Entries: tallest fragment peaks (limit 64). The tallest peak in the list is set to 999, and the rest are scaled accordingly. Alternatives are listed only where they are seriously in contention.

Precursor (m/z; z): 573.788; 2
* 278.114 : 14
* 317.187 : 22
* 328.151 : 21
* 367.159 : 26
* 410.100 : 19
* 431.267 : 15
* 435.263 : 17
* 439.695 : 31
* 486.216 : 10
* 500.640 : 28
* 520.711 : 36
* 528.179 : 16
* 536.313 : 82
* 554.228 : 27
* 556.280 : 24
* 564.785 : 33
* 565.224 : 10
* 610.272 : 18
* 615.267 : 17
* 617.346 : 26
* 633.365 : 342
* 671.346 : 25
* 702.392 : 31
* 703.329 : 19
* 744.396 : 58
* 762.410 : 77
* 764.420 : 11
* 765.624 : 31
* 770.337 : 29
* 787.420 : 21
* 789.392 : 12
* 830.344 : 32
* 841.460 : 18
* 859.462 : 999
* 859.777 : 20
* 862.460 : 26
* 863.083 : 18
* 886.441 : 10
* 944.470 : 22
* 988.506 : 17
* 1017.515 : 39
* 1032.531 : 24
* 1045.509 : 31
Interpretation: TGEPEPTFIR
Confidence: 99%
PTMs: none
Chemical formula: C51H79N13O17
Calculated mass: 1145.5717 Da
Intensity explained: 72%
Cleavages seen: 7 of 9
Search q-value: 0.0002
Protein match: Glycosyltransferase 2-like domain-containing protein (PDIGIT_LOCUS10895, A0A9W4UKR9)
Residues: 484-493
Explained peaks: 435.263 = y3+, 536.313 = y4+, 633.365 = y5+, 317.187 = y5++, 762.410 = y6+, 859.462 = y7+, 988.506 = y8+, 1045.509 = y9+, 744.396 = y6-H2O+, 841.460 = y7-H2O+, 367.159 = b4-H2O+, 564.785 = prec-H2O++

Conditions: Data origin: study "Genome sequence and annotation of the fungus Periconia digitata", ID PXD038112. Sample source (organism): Periconia digitata. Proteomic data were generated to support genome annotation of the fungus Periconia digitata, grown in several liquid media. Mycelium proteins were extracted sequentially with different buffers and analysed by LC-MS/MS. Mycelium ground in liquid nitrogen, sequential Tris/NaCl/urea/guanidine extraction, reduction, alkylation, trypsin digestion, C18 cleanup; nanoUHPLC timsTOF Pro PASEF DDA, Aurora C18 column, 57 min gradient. Sample details: strain: Y3 (CNCM I-4278); material: mycelium. Proteolysis was carried out with trypsin. Analysis was carried out on timsTOF Pro.